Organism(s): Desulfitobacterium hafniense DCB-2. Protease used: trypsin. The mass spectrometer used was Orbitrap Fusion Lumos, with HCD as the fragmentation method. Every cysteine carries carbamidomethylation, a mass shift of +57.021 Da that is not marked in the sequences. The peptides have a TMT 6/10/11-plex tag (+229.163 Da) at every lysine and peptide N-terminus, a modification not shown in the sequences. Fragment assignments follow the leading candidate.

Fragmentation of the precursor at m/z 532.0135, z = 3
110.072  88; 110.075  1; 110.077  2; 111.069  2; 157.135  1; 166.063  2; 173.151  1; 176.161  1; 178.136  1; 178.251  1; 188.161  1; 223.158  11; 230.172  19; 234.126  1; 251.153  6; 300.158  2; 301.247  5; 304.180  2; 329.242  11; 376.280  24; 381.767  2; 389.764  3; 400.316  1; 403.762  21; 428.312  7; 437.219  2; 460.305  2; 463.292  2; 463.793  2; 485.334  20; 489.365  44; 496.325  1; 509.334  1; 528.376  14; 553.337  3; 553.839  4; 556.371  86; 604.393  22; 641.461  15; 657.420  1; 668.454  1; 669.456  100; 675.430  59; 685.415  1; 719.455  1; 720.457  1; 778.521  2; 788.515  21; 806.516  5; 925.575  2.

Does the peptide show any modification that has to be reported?
Modifications to report: none.

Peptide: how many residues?
Residues: 11.

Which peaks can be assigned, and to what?
b5 = 669.456, immonium H = 110.072, b4 = 556.371, y4 = 675.430, y2 = 489.365, y1 = 376.280, y3 = 604.393, y5 = 788.515, b6++ = 403.762, b3 = 485.334, whole tag = 230.172, a5 = 641.461, a4 = 528.376, b1 = 329.242, int(IH-CO) = 223.158, b2 = 428.312, int(IH) = 251.153, a1 = 301.247, b6 = 806.516, b9++ isotope = 553.839, b9++ = 553.337, y6++ isotope = 463.793, y6 = 925.575, y6++ = 463.292, b7++ = 460.305, int(IAD) = 300.158, int(HIAD) = 437.219, a6 = 778.521, y4-H2O = 657.420, a2 = 400.316

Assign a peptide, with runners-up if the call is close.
{"VVGAIHIADIK": 0.99}

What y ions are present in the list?
y1, y2, y3, y4, y5 and y6.

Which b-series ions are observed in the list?
b1, b2, b3, b4, b5, b6, b7 and b9.

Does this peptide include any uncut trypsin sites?
No missed sites.

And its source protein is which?
Diguanylate cyclase and metal dependent phosphohydrolase (Dhaf_4565, B8FWR8), residues 150 to 160.